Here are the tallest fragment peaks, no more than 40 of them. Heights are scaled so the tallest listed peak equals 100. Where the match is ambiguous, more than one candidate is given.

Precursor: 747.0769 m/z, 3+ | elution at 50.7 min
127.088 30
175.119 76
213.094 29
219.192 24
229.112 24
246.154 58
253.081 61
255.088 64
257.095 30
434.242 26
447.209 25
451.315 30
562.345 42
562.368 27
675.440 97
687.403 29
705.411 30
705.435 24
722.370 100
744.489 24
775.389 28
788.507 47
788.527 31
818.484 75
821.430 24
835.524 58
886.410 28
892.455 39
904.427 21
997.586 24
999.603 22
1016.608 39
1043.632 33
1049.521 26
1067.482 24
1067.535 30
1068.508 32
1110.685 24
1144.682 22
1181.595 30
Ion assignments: 175.119 (y1), 447.209 (internal PMFA), 562.345 (b3), 675.440 (b4), 722.370 (y6), 788.527 (b5), 821.430 (y7), 892.455 (y8)
Suggested sequence: (itraq8)-SAVLLVEETTAVPMFATR
Confidence in the match: very likely
Mods: an iTRAQ 8-plex tag on the N-terminus | Elemental formula: C93[13C]7H167N24[15N]O30S | Theoretical neutral mass: 2238.2237 Da | Intensity explained: 29% | Cleavages seen: 7 of 17 | Protein: A-kinase anchoring protein 13 (AKAP13, A0ABI7ZL75) | Protein positions: 1864-1881 | Neutral mass: 2238.209 Da | Residues the ladder does not order: S1-V3, V6-T10, P13-T17

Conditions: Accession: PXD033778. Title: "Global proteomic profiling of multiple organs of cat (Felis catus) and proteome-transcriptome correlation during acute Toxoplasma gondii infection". The sample comes from Felis catus. Sample details: time: 7 days post-infection. enzyme=trypsin. Spectrometer: TripleTOF 5600.